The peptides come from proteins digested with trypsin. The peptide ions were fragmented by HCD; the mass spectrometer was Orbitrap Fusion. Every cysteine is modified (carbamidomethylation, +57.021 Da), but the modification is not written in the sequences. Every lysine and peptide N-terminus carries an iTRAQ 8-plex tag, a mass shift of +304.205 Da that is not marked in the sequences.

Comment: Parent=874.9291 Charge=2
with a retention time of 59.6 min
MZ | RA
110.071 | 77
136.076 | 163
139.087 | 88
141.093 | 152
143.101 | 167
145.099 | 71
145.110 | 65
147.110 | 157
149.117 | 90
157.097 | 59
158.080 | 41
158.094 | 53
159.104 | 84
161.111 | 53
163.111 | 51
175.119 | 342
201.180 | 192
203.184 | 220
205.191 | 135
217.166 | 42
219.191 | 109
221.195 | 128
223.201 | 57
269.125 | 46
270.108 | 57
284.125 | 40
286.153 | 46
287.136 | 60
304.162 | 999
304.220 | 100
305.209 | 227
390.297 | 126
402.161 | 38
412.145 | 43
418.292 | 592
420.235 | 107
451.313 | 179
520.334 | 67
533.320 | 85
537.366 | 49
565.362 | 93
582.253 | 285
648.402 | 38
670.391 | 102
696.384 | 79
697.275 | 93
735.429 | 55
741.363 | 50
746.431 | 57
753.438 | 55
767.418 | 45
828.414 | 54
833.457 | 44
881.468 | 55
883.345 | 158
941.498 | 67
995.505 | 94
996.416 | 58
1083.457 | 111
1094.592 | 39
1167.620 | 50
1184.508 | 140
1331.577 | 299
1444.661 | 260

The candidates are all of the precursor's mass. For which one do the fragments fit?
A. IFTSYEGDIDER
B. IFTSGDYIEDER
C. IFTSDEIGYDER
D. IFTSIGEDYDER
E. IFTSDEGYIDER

D - IFTSIGEDYDER.

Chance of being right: 99%
Ion assignments: imm. Y 136.076; y1-NH3 158.094; y1 175.119; y2-H2O 286.153; y2-NH3 287.136; y2 304.162; a1 390.297; y3-NH3 402.161; b1 418.292; a2 537.366; b2 565.362; y4 582.253; b3-H2O 648.402; y5 697.275; b4-H2O 735.429; b4 753.438; y7 883.345; y8 996.416; y9 1083.457; b8 1167.620; y10 1184.508; y11 1331.577